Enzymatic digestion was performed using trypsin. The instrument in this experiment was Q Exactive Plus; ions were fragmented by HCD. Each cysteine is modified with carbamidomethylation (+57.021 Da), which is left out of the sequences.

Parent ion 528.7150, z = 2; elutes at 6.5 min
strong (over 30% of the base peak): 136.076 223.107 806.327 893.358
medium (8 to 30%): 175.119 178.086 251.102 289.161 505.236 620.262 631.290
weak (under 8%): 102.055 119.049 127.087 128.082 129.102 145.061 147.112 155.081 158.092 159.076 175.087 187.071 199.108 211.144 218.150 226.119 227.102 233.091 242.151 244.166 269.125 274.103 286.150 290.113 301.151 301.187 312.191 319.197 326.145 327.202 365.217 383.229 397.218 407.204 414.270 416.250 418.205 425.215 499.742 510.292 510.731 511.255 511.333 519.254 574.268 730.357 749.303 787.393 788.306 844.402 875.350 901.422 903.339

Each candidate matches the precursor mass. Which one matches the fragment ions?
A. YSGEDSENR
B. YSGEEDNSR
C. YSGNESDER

Candidate A, YSGEDSENR.

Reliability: almost certain
Interpreted peaks:
imm E 102.06
imm Y 136.08
SG internal 145.06
y1-NH3 158.09
GE-CO internal 159.08
y1 175.12
GE internal 187.07
a2 223.11
b2-H2O 233.09
b2 251.10
SGE internal 274.10
y2 289.16
b3-H2O 290.11
y3 418.21
y4 505.24
y5 620.26
y6 749.30
y7 806.33
y8-H2O 875.35
y8 893.36